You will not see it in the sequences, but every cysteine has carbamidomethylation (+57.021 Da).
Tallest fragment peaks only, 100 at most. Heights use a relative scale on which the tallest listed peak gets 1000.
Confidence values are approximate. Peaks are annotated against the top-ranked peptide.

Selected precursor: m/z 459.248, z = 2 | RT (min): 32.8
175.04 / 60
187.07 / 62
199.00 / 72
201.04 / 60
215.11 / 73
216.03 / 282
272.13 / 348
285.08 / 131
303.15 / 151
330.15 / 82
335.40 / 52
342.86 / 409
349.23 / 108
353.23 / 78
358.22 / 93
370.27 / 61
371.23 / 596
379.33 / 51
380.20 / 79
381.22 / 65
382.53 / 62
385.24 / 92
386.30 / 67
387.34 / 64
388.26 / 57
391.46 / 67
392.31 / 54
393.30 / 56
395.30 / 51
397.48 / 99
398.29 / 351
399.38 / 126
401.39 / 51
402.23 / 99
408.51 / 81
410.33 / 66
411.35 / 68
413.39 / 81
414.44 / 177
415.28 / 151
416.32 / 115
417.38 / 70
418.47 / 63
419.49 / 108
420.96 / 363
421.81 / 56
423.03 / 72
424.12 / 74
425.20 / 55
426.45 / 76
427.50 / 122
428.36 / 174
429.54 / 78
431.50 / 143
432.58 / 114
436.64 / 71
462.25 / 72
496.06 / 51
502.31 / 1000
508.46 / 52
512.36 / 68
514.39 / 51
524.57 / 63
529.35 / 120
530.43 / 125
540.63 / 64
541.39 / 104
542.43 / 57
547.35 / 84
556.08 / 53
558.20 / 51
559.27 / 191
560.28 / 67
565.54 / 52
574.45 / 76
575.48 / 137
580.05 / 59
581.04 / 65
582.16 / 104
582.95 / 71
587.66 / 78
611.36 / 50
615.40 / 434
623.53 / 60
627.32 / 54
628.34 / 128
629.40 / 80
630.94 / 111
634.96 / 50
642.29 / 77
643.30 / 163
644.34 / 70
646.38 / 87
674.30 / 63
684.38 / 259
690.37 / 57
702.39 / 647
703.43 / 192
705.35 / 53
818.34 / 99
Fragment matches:
175.04 y1
199.00 b2-NH3
216.03 b2
272.13 y2
285.08 b3-H2O
303.15 b3
342.86 y6-H2O++
353.23 y3-H2O
371.23 y3
398.29 b4-H2O
399.38 b4-H2O isotope
502.31 y4
547.35 b5
615.40 y5
628.34 b6-H2O
646.38 b6
684.38 y6-H2O
702.39 y6
703.43 y6 isotope
Top hit: TNSLMVPR [firm]
PTMs: none; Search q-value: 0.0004; Neutral mass: 916.481 Da

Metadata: Species in the dataset: Mus musculus and Rattus norvegicus. The peptides come from proteins digested with trypsin. Ions fragmented via CID. Low-resolution MS/MS; allow 0.5 m/z on fragment masses.